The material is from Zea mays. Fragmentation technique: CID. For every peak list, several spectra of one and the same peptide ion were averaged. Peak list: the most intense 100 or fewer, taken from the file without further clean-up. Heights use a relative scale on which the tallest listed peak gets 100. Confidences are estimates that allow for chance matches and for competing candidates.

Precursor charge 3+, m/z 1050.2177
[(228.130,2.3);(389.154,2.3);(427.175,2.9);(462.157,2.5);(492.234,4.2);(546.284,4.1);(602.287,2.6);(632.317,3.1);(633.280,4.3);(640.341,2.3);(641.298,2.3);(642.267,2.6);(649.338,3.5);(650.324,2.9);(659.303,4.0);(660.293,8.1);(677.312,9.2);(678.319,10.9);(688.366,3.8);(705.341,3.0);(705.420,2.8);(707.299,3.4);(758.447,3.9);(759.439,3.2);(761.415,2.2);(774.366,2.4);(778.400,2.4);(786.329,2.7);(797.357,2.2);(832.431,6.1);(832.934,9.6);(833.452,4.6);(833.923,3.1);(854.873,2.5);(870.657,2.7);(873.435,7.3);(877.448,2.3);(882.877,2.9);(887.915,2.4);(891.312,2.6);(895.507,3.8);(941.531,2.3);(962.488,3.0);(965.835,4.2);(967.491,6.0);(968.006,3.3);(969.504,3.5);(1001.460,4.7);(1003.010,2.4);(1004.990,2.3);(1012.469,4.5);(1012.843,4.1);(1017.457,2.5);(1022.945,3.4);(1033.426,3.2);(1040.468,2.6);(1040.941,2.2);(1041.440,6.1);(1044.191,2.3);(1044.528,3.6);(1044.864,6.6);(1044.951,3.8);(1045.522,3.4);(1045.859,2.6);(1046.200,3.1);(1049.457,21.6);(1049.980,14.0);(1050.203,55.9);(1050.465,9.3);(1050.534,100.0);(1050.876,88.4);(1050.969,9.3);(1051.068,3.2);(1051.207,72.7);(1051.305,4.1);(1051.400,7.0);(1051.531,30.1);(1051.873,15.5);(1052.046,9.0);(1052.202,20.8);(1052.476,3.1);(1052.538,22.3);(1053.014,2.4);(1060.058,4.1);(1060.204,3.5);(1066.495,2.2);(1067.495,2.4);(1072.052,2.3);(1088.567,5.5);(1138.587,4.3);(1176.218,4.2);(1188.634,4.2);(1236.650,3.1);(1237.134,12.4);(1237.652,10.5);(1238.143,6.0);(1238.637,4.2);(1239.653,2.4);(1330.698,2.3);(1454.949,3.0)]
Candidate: LGSAYGQPVTGIAGNVPSSLGNNVHIEEVLR, 90%
PTMs: none
Chemical formula: C137H222N40O45
Share of listed intensity explained: 52%
Stretches of unproven order: L1-Y5, G6-Q7, T10-I12, G14-V16, P17-L20, G21-V24, I26-R31
Identified fragments: b5 (492.23), y9-NH3 2+ (546.28), y11 2+ (640.34), b7-H2O (659.30), b7-NH3 (660.29), b7 (677.31), y12-NH3 2+ (688.37), y6 (758.45), y6 M+1 (759.44), b8 (774.37), y15 2+ (832.43), y15 2+ M+1 (832.93), b9 (873.44), y7 (895.51), y18 2+ (967.49), y18 2+ M+1 (968.01), y19 2+ (1003.01), p-H2O 3+ (1044.19), p-H2O 3+ M+1 (1044.53), p-H2O 3+ M+2 (1044.86), p 3+ (1050.20), p 3+ M+1 (1050.53), p 3+ M+2 (1050.88), p 3+ M+3 (1051.21), y22 2+ (1138.59), y24 2+ (1236.65)